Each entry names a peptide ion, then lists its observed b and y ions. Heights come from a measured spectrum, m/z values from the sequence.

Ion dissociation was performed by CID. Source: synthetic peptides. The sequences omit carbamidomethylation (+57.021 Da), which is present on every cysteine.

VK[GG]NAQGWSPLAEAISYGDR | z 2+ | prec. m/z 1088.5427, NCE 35
BEGIN PEAKS
342.214[5] [b2]
347.167[7] [y3]
456.257[9] [b3]
491.235[1] [y9 2+]
510.231[16] [y4]
527.294[9] [b4]
596.304[1] [y11 2+]
597.263[77] [y5]
598.315[19] [b10 2+]
633.833[1] [b11 2+]
639.820[3] [y12 2+]
655.352[18] [b5]
698.354[1] [b12 2+]
710.347[32] [y6]
712.374[9] [b6]
732.859[1] [y13 2+]
781.384[51] [y7]
825.400[2] [y15 2+]
833.931[1] [b15 2+]
860.918[5] [y16 2+]
898.453[44] [b7]
910.427[31] [y8]
915.463[2] [b16 2+]
917.940[2] [y17 2+]
943.973[1] [b17 2+]
981.464[36] [y9]
985.485[43] [b8]
1039.009[9] [y18 2+]
1094.548[2] [y10]
1191.600[100] [y11]
1195.622[17] [b10]
1266.659[14] [b11]
1278.632[95] [y12]
1395.702[18] [b12]
1464.712[21] [y13]
1466.739[19] [b13]
1521.733[62] [y14]
1579.823[45] [b14]
1649.792[14] [y15]
1666.855[7] [b15]
1720.829[12] [y16]
1829.918[11] [b16]
1834.872[19] [y17]
1886.940[1] [b17]
END PEAKS

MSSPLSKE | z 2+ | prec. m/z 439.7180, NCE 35
BEGIN PEAKS
148.060[8] [y1]
219.080[45] [b2]
276.155[5] [y2]
287.166[8] [y5 2+]
306.112[11] [b3]
330.682[26] [y6 2+]
363.187[16] [y3]
366.191[8] [b7 2+]
374.198[21] [y7 2+]
403.165[3] [b4]
476.271[11] [y4]
516.249[8] [b5]
573.324[79] [y5]
603.281[5] [b6]
660.356[100] [y6]
731.376[18] [b7]
747.388[68] [y7]
END PEAKS

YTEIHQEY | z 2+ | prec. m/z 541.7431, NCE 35
BEGIN PEAKS
182.081[14] [y1]
265.118[35] [b2]
394.161[15] [b3]
439.182[3] [y3]
451.206[28] [b7 2+]
460.211[2] [y7 2+]
507.245[6] [b4]
576.241[18] [y4]
644.304[5] [b5]
689.325[24] [y5]
772.362[5] [b6]
818.368[100] [y6]
901.405[35] [b7]
END PEAKS

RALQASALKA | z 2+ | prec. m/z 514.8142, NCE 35
BEGIN PEAKS
218.150[12] [y2]
314.182[1] [b6 2+]
331.234[3] [y3]
341.230[7] [b3]
349.701[1] [b7 2+]
402.271[2] [y4]
406.243[1] [b8 2+]
469.288[4] [b4]
470.290[3] [b9 2+]
489.303[2] [y5]
540.325[3] [b5]
627.357[5] [b6]
698.394[32] [b7]
811.478[100] [b8]
END PEAKS

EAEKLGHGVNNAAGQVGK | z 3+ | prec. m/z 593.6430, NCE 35
BEGIN PEAKS
204.134[7] [y2]
303.203[10] [y3]
330.130[3] [b3]
429.725[13] [y9 2+]
458.225[3] [b4]
461.243[7] [b9 2+]
479.259[3] [y10 2+]
488.283[43] [y5]
507.770[17] [y11 2+]
518.265[13] [b10 2+]
559.320[100] [y6]
571.309[10] [b5]
575.286[23] [b11 2+]
576.299[50] [y12 2+]
604.810[17] [y13 2+]
610.805[13] [b12 2+]
628.330[10] [b6]
630.357[37] [y7]
646.323[7] [b13 2+]
661.352[33] [y14 2+]
674.834[3] [b14 2+]
725.400[20] [y15 2+]
738.863[7] [b15 2+]
744.400[27] [y8]
765.389[17] [b7]
788.397[13] [b16 2+]
789.921[30] [y16 2+]
816.908[17] [b17 2+]
858.443[57] [y9]
921.479[3] [b9]
957.511[3] [y10]
1014.533[13] [y11]
END PEAKS

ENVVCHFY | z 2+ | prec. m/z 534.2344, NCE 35
BEGIN PEAKS
182.081[23] [y1]
244.093[6] [b2]
329.150[5] [y2]
343.161[8] [b3]
363.157[4] [y5 2+]
412.692[7] [y6 2+]
442.230[6] [b4]
443.697[62] [b7 2+]
466.208[21] [y3]
602.260[2] [b5]
626.239[100] [y4]
725.308[78] [y5]
739.319[3] [b6]
824.376[12] [y6]
886.388[49] [b7]
END PEAKS

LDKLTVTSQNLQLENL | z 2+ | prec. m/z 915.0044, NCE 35
BEGIN PEAKS
357.213[14] [b3]
375.187[6] [y3]
470.297[20] [b4]
488.271[16] [y4]
550.801[1] [b10 2+]
571.345[21] [b5]
607.343[2] [b11 2+]
616.330[23] [y5]
670.413[90] [b6]
671.372[20] [b12 2+]
727.914[9] [b13 2+]
729.414[11] [y6]
771.461[48] [b7]
792.436[24] [b14 2+]
800.949[50] [y14 2+]
843.457[18] [y7]
849.457[51] [b15 2+]
858.493[33] [b8]
971.516[13] [y8]
986.552[25] [b9]
1058.548[41] [y9]
1100.595[16] [b10]
1159.595[100] [y10]
1213.679[47] [b11]
1258.664[26] [y11]
1341.737[57] [b12]
1359.711[15] [y12]
1454.821[41] [b13]
1472.796[9] [y13]
1583.864[23] [b14]
END PEAKS

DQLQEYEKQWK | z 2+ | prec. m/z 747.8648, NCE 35
BEGIN PEAKS
244.093[22] [b2]
333.192[21] [y2]
357.177[11] [b3]
441.229[2] [y6 2+]
461.251[13] [y3]
485.235[3] [b4]
505.751[2] [y7 2+]
517.743[1] [b8 2+]
569.780[9] [y8 2+]
581.772[1] [b9 2+]
589.346[42] [y4]
614.278[14] [b5]
626.322[43] [y9 2+]
674.812[9] [b10 2+]
690.351[100] [y10 2+]
718.388[18] [y5]
777.341[9] [b6]
881.452[43] [y6]
906.384[15] [b7]
1010.494[50] [y7]
1034.479[6] [b8]
1138.553[31] [y8]
1162.537[35] [b9]
1251.637[16] [y9]
1348.617[18] [b10]
END PEAKS

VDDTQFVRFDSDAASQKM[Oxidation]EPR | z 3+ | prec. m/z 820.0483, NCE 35
BEGIN PEAKS
272.172[40] [y2]
330.130[2] [b3]
401.214[5] [y3]
446.221[10] [y7 2+]
481.740[7] [y8 2+]
517.258[36] [y9 2+]
548.250[14] [y4]
612.288[12] [b10 2+]
618.288[21] [y11 2+]
655.804[5] [b11 2+]
676.345[17] [y5]
706.304[17] [b6]
713.318[5] [b12 2+]
748.836[76] [b13 2+]
784.355[10] [b14 2+]
804.403[17] [y6]
805.373[10] [b7]
827.386[10] [y14 2+]
827.871[2] [b15 2+]
876.920[12] [y15 2+]
891.435[21] [y7]
891.900[7] [b16 2+]
950.455[14] [y16 2+]
961.474[10] [b8]
962.472[10] [y8]
1014.484[7] [y17 2+]
1029.465[7] [b18 2+]
1033.510[7] [y9]
1065.008[10] [y18 2+]
1093.987[100] [b19 2+]
1108.542[2] [b9]
1122.521[10] [y19 2+]
1148.536[5] [y10]
1180.035[5] [y20 2+]
1223.569[26] [b10]
1310.601[2] [b11]
1425.628[33] [b12]
1496.665[5] [b13]
1497.664[2] [y13]
1567.702[10] [b14]
1654.734[2] [b15]
END PEAKS

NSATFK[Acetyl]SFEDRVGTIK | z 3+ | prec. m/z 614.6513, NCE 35
BEGIN PEAKS
202.082[7] [b2]
273.119[5] [b3]
337.221[3] [y6 2+]
374.167[2] [b4]
394.735[3] [y7 2+]
418.266[1] [y4]
459.256[2] [y8 2+]
517.334[2] [y5]
521.235[1] [b5]
527.746[2] [b9 2+]
532.790[4] [y9 2+]
576.306[14] [y10 2+]
585.259[2] [b10 2+]
661.359[15] [y11 2+]
673.436[2] [y6]
691.341[1] [b6]
734.893[30] [y12 2+]
741.355[1] [b13 2+]
778.373[2] [b7]
785.417[58] [y13 2+]
791.878[3] [b14 2+]
820.936[100] [y14 2+]
848.420[1] [b15 2+]
864.452[12] [y15 2+]
END PEAKS

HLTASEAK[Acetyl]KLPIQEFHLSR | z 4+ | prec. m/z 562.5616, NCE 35
BEGIN PEAKS
175.119[1] [y1]
251.150[24] [b2]
256.651[9] [y4 2+]
262.151[5] [y2]
320.158[1] [b6 2+]
330.185[11] [y5 2+]
336.854[2] [b9 3+]
352.198[1] [b3]
355.677[1] [b7 2+]
374.549[1] [b10 3+]
375.235[15] [y3]
376.205[5] [y9 3+]
394.706[3] [y6 2+]
406.900[2] [b11 3+]
413.900[7] [y10 3+]
423.235[3] [b4]
440.730[3] [b8 2+]
444.594[2] [b12 3+]
456.598[6] [y11 3+]
458.735[6] [y7 2+]
487.280[4] [b13 3+]
504.777[3] [b9 2+]
510.267[3] [b5]
512.294[25] [y4]
513.300[15] [y12 3+]
515.277[6] [y8 2+]
530.295[11] [b14 3+]
536.979[50] [y13 3+]
563.804[1] [y9 2+]
579.993[4] [y14 3+]
609.004[11] [y15 3+]
609.846[6] [b11 2+]
620.346[36] [y10 2+]
625.004[11] [b16 3+]
632.683[12] [y16 3+]
639.310[12] [b6]
659.362[19] [y5]
662.698[4] [b17 3+]
666.388[100] [b12 2+]
684.393[29] [y11 2+]
691.709[2] [b18 3+]
704.060[33] [y18 3+]
710.347[7] [b7]
730.417[10] [b13 2+]
769.446[12] [y12 2+]
788.405[14] [y6]
794.938[16] [b14 2+]
804.965[5] [y13 2+]
868.473[6] [b15 2+]
869.486[4] [y14 2+]
880.452[17] [b8]
913.002[7] [y15 2+]
916.464[14] [y7]
948.521[3] [y16 2+]
1008.547[3] [b9]
1029.548[2] [y8]
1126.600[4] [y9]
END PEAKS

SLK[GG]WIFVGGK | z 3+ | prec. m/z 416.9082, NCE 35
BEGIN PEAKS
147.113[4] [y1]
180.616[4] [y4 2+]
201.123[13] [b2]
204.134[2] [y2]
222.134[2] [b3 2+]
254.150[26] [y5 2+]
261.156[43] [y3]
310.692[9] [y6 2+]
315.174[10] [b4 2+]
360.224[50] [y4]
371.716[66] [b5 2+]
403.732[5] [y7 2+]
443.261[9] [b3]
445.250[29] [b6 2+]
494.784[30] [b7 2+]
507.293[100] [y5]
523.295[3] [b8 2+]
524.801[44] [y8 2+]
581.343[1] [y9 2+]
620.377[9] [y6]
629.341[11] [b4]
742.425[16] [b5]
889.493[3] [b6]
END PEAKS

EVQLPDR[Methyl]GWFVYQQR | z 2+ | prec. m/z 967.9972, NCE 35
BEGIN PEAKS
357.177[3] [b3]
431.236[3] [y3]
470.261[2] [b4]
513.761[2] [y7 2+]
542.272[2] [y8 2+]
594.299[13] [y4]
627.331[100] [y9 2+]
671.351[1] [b11 2+]
684.844[3] [y10 2+]
693.368[9] [y5]
733.370[5] [y11 2+]
752.883[1] [b12 2+]
789.912[5] [y12 2+]
816.912[3] [b13 2+]
840.436[10] [y6]
852.457[6] [b7]
853.942[5] [y13 2+]
880.941[2] [b14 2+]
903.476[53] [y14 2+]
909.479[3] [b8]
1026.516[11] [y7]
1083.537[34] [y8]
1095.558[3] [b9]
1242.627[6] [b10]
1253.654[1] [y9]
1341.695[14] [b11]
1465.734[2] [y11]
1504.758[9] [b12]
1632.817[6] [b13]
1760.875[9] [b14]
END PEAKS

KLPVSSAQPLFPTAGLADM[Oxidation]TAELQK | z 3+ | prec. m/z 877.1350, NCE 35
BEGIN PEAKS
275.171[2] [y2]
388.255[16] [y3]
438.307[1] [b4]
511.306[4] [b10 2+]
517.298[30] [y4]
568.287[2] [y10 2+]
584.840[11] [b11 2+]
588.335[11] [y5]
632.316[2] [y12 2+]
633.366[2] [b12 2+]
683.409[7] [b7]
683.890[3] [b13 2+]
689.383[9] [y6]
719.409[10] [b14 2+]
731.366[53] [y14 2+]
747.919[10] [b15 2+]
804.901[40] [y15 2+]
811.467[24] [b8]
836.418[8] [y7]
839.980[38] [b17 2+]
861.443[2] [y16 2+]
897.493[6] [b18 2+]
909.969[13] [y17 2+]
951.445[41] [y8]
971.011[12] [b19 2+]
973.998[2] [y18 2+]
1021.604[17] [b10]
1022.482[51] [y9]
1053.033[2] [y20 2+]
1057.054[61] [b21 2+]
1121.575[57] [b22 2+]
1135.566[6] [y10]
1146.083[1] [y22 2+]
1168.672[48] [b11]
1178.117[34] [b23 2+]
1192.588[24] [y11]
1194.609[11] [y23 2+]
1242.146[100] [b24 2+]
1263.625[4] [y12]
1366.773[2] [b13]
1437.810[3] [b14]
1461.725[14] [y14]
1494.832[1] [b15]
1607.916[1] [b16]
1608.794[1] [y15]
END PEAKS